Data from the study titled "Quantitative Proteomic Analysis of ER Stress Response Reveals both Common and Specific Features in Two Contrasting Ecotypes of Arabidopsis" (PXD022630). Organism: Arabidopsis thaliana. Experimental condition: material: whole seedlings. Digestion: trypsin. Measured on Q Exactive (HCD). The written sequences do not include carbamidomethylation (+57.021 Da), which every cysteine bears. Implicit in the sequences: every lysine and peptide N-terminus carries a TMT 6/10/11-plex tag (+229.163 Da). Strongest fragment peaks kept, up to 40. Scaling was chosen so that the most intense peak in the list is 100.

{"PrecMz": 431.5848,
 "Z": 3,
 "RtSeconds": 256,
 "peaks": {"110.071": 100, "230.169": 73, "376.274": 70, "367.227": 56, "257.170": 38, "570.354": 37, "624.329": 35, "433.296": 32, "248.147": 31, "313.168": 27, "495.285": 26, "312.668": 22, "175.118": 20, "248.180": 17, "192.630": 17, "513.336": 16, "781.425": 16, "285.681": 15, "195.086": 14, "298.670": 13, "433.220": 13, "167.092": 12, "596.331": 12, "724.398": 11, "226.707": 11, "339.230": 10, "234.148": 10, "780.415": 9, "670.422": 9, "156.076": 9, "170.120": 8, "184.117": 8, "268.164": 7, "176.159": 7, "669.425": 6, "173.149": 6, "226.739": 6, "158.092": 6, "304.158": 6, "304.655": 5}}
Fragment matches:
110.071  imm H
167.092  int. GH-CO
184.117  b_1²⁺
195.086  int. GH
230.169  intact tag
248.147  b_2²⁺
257.170  y_2²⁺
285.681  y_3²⁺
304.158  b_3-NH3²⁺
312.668  b_3²⁺
339.230  a_1
367.227  b_1
376.274  y_1
495.285  b_2
513.336  y_2
570.354  y_3
596.331  a_3
624.329  b_3
669.425  y_4
780.415  b_5
Best candidate: HQEVGHK
Confidence: 0.99
Mods: only the fixed ones | Matched intensity: 71% | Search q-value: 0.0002 | Protein match: Caffeoyl-CoA O-methyltransferase 1 (CCOAOMT1, O49499) | Location: 27-33 | Species: Arabidopsis thaliana | Measured neutral mass: 1291.733 Da